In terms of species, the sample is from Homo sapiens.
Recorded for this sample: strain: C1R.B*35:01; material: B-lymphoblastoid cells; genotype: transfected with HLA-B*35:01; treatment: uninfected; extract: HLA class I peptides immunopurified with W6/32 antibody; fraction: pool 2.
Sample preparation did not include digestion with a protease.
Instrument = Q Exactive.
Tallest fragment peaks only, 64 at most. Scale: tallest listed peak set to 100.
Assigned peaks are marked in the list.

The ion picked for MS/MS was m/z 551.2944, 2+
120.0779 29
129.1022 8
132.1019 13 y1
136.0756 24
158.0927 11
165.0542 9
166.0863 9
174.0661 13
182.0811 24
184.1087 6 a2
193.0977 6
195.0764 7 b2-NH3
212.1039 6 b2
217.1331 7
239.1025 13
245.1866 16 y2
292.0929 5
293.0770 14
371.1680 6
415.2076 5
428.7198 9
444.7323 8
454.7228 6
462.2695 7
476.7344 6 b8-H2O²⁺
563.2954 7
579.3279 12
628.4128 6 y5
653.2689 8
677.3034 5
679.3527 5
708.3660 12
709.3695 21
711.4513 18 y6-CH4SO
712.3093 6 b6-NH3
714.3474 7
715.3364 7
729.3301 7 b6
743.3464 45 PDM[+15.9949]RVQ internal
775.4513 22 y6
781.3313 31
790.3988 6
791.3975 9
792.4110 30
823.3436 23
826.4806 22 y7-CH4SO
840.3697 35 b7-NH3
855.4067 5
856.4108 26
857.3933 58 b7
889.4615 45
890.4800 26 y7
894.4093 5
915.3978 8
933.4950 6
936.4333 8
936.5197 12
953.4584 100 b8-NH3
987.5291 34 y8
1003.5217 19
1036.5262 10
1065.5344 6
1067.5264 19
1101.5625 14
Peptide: NPDM[+15.9949]RVQIL, probability 99%
Mods: oxidation on M4 | Formula: C46H80N14O15S | Mass error: +8.5 ppm | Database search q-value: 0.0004 | Protein: ATP-citrate synthase (ACLY, P53396) | Protein's organism: Homo sapiens | Precursor neutral mass: 1100.574 Da | Residues the ladder does not order: R5-V6